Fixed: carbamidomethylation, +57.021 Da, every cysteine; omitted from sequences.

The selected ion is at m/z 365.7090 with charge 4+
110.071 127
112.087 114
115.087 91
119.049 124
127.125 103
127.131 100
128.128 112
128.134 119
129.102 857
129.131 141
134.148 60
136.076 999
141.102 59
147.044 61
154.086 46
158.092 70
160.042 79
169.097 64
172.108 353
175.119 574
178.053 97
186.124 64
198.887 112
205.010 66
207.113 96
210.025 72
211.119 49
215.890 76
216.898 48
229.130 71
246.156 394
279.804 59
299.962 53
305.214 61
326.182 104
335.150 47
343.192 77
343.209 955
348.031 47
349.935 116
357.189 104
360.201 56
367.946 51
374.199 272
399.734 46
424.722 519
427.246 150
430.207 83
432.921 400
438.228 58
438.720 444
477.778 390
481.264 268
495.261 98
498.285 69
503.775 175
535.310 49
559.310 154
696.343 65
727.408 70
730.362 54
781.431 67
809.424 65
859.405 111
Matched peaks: [(112.087, "imm. R-NH3"), (136.076, "imm. Y"), (141.102, "internal PA-CO"), (158.092, "y1-NH3"), (169.097, "internal PA"), (172.108, "y3++"), (175.119, "y1"), (207.113, "a2"), (229.130, "y2-NH3"), (246.156, "y2"), (326.182, "y3-NH3"), (343.209, "y3"), (357.189, "internal RAE"), (374.199, "b6++"), (430.207, "b7-NH3++"), (432.921, "y11+++"), (438.720, "b7++"), (495.261, "b8++"), (535.310, "y9++"), (559.310, "b9++"), (730.362, "b6-NH3"), (859.405, "b7-NH3")]
Hits:
* YARAERELKPAR, 99%
Modified residues: none
Molecular formula: C63H106N22O18
Calculated monoisotopic mass: 1458.8055 Da
Mass error: +0.9 ppm
Intensity explained: 52%
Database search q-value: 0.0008
From protein: ATP synthase F(1) complex subunit gamma, mitochondrial (Atp5f1c, Q91VR2)
Location: 56-67
Observed mass: 1458.807 Da

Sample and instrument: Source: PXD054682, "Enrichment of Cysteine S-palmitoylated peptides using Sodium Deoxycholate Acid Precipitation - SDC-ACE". Species listed for the study: Acyrthosiphon pisum and Mus musculus. Conditions of this sample: material: tissue membrane protein fraction (pooled TMT mix of six tissues); tmt channels: kidney, heart, brain, liver, brown adipose tissue, white adipose tissue (2 replicates each), tissue mixture; extract: SDC-ACE enriched de-palmitoylated peptides; method: TMTpro labelling, high pH RP fractionation, Orbitrap Exploris 480, HCD; fraction: high pH fraction 03. The digesting enzyme was trypsin. Fragmentation mode: HCD.